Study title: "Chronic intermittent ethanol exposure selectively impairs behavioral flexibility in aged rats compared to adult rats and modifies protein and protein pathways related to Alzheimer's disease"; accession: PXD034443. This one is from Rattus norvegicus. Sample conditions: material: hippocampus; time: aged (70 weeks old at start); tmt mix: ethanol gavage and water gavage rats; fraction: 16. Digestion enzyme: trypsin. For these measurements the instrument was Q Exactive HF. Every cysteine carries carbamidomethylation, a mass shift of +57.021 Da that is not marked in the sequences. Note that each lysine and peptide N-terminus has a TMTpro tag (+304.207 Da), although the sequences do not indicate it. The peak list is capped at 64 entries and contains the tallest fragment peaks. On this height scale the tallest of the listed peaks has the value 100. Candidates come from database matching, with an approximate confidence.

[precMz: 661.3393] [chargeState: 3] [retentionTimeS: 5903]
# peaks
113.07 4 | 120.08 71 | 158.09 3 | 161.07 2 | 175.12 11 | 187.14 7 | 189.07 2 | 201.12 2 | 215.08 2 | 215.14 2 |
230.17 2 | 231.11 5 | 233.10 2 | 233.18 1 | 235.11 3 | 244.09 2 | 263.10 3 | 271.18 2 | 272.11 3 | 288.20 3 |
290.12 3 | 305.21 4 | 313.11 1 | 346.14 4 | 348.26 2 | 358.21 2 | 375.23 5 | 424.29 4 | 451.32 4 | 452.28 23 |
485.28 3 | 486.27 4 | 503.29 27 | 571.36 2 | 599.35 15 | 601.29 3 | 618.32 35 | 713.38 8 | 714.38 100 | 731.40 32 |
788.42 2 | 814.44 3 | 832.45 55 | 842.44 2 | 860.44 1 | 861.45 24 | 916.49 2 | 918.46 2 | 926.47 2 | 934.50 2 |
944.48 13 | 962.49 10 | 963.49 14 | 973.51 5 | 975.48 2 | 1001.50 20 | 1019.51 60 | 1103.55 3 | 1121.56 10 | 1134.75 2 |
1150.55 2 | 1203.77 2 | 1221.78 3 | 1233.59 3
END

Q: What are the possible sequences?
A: FFDFTGMTLDQSLR [very strong, 99%]

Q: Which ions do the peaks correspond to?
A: 175.12 (y1), 288.20 (y2), 375.23 (y3), 503.29 (y4), 618.32 (y5), 731.40 (y6), 832.45 (y7), 963.49 (y8), 1121.56 (y10), 452.28 (b1), 599.35 (b2), 714.38 (b3), 861.45 (b4), 962.49 (b5), 1019.51 (b6), 1150.55 (b7), 158.09 (y1-NH3), 271.18 (y2-NH3), 358.21 (y3-NH3), 485.28 (y4-H2O), 486.27 (y4-NH3), 601.29 (y5-NH3), 814.44 (y7-H2O), 1103.55 (y10-H2O), 944.48 (b5-H2O), 1001.50 (b6-H2O), 1233.59 (b8-H2O), 424.29 (a1), 571.36 (a2), 934.50 (a5), 161.07 (GM-CO internal), 187.14 (TL-CO internal), 189.07 (GM internal), 201.12 (SL internal), 215.08 (MT-H2O internal), 215.14 (TL internal), 233.10 (MT internal), 235.11 (FD-CO internal), 244.09 (DQ internal), 263.10 (FD internal), 272.11 (TGM-H2O internal), 290.12 (TGM internal), 120.08 (imm. F), 305.21 (cleaved tag)

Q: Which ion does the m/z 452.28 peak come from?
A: Identity of m/z 452.28: b1 - the first residue (F), charge 1+.

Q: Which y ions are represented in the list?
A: y1, y2, y3, y4, y5, y6, y7, y8 and y10.

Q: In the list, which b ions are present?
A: b1, b2, b3, b4, b5, b6 and b7.

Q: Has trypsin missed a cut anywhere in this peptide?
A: Zero.